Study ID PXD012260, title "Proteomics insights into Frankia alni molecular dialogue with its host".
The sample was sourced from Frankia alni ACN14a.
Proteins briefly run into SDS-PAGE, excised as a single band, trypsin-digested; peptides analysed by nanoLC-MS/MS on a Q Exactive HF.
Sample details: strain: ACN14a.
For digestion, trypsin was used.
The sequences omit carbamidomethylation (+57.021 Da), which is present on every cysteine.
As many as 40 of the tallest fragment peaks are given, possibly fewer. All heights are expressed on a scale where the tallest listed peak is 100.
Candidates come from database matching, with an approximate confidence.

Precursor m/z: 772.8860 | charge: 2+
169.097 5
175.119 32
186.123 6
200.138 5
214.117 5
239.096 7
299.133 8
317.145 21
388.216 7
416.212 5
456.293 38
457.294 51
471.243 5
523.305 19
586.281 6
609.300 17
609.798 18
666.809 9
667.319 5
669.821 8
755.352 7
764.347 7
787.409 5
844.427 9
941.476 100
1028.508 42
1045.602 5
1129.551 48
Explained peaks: 175.12 is y1, 787.41 is y7, 844.43 is y8, 941.48 is y9, 471.24 is y9 2+, 1028.51 is y10, 1129.55 is y11, 317.15 is b3, 416.21 is b4, 299.13 is b3-H2O, 586.28 is b6-H2O, 388.22 is a4, 186.12 is internal NV-CO, 214.12 is internal NV
Shortlist:
#1 TTNVTSPGPSTAQQR | confident, 99%
Mods: none
Monoisotopic mass: 1543.7590 Da
Explained intensity: 60%
From protein: Sensory box histidine kinase/response regulator (Partial) (FRAAL2437, Q0RN09)
Location: 2-16